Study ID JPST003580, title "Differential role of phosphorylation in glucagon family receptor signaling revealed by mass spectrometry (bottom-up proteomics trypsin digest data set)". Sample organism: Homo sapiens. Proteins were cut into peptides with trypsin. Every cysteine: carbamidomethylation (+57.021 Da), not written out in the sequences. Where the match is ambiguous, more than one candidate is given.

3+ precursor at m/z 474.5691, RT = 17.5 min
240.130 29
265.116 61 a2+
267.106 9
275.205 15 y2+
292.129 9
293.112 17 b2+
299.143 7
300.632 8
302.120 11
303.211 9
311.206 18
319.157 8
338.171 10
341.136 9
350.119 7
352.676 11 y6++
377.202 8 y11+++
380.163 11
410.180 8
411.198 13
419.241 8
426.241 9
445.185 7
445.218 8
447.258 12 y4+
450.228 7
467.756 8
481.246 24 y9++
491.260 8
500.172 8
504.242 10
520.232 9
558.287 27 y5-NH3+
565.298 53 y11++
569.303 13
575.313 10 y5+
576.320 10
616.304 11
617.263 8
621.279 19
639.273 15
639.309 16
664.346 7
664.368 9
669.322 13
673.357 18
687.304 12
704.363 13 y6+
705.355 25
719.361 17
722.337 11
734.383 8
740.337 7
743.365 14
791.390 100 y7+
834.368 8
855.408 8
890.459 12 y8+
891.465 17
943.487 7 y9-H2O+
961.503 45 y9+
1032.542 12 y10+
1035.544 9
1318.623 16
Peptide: YEPAAVSEQGDKK
Probability correct: 99%
Other candidates: none
Modified residues: none
Molecular formula: C61H96N16O23
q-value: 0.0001
Protein: Sodium/potassium-transporting ATPase subunit alpha-1 (ATP1A1, P05023)
Neutral mass: 1420.685 Da